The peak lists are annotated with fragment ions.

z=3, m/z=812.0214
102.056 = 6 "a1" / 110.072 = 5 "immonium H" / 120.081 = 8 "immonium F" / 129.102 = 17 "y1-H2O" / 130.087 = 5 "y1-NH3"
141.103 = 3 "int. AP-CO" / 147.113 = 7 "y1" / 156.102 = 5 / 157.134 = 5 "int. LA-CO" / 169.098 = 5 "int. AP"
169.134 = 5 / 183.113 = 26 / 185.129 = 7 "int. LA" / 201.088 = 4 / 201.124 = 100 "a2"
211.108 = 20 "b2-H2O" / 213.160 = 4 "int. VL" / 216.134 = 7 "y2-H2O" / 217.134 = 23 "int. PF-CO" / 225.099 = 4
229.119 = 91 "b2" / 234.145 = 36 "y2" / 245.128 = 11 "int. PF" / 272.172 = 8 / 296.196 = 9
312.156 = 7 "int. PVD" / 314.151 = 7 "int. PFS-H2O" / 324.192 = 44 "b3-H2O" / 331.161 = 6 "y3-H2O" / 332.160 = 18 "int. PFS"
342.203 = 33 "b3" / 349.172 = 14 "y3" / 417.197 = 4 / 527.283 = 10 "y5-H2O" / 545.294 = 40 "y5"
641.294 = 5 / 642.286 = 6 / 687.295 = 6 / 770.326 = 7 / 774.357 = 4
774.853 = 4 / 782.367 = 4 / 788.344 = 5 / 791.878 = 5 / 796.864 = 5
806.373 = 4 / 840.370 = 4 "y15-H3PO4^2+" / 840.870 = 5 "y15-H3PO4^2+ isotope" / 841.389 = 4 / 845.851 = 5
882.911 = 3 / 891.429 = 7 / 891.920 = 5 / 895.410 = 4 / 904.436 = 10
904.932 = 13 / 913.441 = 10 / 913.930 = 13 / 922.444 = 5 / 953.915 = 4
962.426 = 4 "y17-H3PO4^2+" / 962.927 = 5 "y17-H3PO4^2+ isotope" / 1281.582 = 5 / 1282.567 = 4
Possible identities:
  EVLAPFSMS(+79.97)HTNGRTT(+79.97)PVDSK	50%
  EVLAPFSMS(+79.97)HT(+79.97)NGRTTPVDSK	15%
  EVLAPFSMS(+79.97)HTNGRT(+79.97)TPVDSK	10%
  EVLAPFSMSHT(+79.97)NGRTT(+79.97)PVDSK	5%

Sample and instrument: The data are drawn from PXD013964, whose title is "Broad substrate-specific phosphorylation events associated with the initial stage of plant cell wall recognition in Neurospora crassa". The specimen is from Neurospora crassa. The sample: strain: FGSC 2489; genotype: wild type; medium: Vogel's salts, pre-grown on 2% sucrose; treatment: cellobiose; dose: 0.5%; time: 2 minute; extract: IMAC phosphopeptide enrichment. The data come from Q Exactive.